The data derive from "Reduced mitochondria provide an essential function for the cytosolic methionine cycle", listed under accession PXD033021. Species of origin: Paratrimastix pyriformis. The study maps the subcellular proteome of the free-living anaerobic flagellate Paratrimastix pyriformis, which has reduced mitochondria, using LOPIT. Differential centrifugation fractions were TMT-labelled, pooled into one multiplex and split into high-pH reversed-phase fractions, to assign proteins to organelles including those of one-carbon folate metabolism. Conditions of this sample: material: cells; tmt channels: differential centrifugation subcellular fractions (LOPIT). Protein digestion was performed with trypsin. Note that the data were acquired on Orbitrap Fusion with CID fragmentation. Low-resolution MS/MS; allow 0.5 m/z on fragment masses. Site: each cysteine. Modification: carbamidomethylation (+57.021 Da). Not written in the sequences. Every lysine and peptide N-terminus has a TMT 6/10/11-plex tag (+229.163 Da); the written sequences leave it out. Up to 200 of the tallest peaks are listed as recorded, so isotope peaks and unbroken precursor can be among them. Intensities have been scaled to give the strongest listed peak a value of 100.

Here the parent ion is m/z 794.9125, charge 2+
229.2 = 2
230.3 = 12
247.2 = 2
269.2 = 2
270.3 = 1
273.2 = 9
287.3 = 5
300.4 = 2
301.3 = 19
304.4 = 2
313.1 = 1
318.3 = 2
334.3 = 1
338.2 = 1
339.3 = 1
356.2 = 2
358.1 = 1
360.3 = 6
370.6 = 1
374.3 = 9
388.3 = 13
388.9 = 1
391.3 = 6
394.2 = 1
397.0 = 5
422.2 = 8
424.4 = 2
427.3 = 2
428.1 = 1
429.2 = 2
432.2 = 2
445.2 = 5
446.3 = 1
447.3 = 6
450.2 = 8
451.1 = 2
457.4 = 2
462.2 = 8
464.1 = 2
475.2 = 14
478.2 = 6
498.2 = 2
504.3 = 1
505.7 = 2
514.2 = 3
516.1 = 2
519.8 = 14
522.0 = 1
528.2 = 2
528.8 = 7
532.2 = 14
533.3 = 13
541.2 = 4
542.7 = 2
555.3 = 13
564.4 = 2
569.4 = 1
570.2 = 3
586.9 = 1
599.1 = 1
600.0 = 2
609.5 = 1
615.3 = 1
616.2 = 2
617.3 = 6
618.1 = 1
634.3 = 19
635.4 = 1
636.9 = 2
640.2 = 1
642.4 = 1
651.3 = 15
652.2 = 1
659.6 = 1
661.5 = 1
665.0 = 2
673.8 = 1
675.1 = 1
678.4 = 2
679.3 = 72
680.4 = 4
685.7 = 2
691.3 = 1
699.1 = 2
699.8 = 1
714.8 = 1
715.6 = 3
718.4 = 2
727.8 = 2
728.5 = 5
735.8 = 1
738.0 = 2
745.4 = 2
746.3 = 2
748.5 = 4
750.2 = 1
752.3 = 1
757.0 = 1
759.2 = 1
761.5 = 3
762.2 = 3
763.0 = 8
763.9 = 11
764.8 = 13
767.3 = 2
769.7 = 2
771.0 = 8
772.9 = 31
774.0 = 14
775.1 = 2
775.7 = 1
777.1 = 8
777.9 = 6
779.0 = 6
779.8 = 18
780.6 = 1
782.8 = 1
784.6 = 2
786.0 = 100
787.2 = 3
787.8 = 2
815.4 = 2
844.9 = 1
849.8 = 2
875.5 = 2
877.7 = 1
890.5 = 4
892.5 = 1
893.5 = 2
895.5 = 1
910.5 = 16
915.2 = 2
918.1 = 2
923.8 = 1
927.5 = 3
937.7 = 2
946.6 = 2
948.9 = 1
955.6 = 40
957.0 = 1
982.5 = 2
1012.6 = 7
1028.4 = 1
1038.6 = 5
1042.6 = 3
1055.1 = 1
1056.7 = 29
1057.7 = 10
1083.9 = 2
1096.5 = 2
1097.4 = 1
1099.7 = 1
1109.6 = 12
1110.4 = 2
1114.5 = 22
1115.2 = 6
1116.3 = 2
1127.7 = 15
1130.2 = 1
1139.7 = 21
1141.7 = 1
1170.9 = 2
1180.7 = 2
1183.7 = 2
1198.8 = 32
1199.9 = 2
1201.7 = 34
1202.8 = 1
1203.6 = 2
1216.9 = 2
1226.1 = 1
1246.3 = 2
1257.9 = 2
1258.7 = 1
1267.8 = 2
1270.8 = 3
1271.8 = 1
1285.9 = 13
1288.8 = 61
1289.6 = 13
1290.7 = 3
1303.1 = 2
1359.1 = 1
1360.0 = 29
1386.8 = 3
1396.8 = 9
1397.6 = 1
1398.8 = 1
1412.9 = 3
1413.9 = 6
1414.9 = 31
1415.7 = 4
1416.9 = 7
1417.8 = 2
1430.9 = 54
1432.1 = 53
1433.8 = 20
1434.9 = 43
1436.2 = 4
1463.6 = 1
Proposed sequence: ASSGFLYTAASER
Match probability: 0.99
Modifications: only the fixed ones; Calculated mass: 1587.8096 Da; Precursor error: +0.5 ppm; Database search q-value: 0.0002; Protein match: Uncharacterized protein (PAPYR_3560, A0ABQ8UQ65); Residues: 167-179; Measured neutral mass: 1587.810 Da
What each peak is: 786.0 (parent-H2O++) | 679.3 (b5) | 1288.8 (y12) | 955.6 (b7) | 1201.7 (y11) | 1198.8 (b10) | 1414.9 (b12) | 1056.7 (b8) | 1114.5 (y10) | 634.3 (y6) | 301.3 (b1) | 910.5 (y8) | 1127.7 (b9) | 651.3 (a5) | 475.2 (b3) | 532.2 (b4) | 1285.9 (b11) | 388.3 (b2) | 1109.6 (b9-H2O) | 374.3 (y3-NH3) | 273.2 (a1) | 1396.8 (b12-H2O) | 462.2 (y4) | 391.3 (y3) | 360.3 (a2) | 617.3 (y6-NH3) | 445.2 (y4-NH3) | 287.3 (y2-NH3) | 1038.6 (b8-H2O) | 1415.7 (b12 13C) | 680.4 (b5 13C) | 1270.8 (y12-H2O) | 1386.8 (a12) | 1267.8 (b11-H2O) | 1199.9 (b10 13C) | 893.5 (y8-NH3) | 304.4 (y2) | 1183.7 (y11-H2O) | 457.4 (b3-H2O) | 1110.4 (b9-H2O 13C) | 1271.8 (y12-H2O 13C) | 635.4 (y6 13C) | 446.3 (y4-NH3 13C) | 618.1 (y6-NH3 13C) | 1202.8 (y11 13C)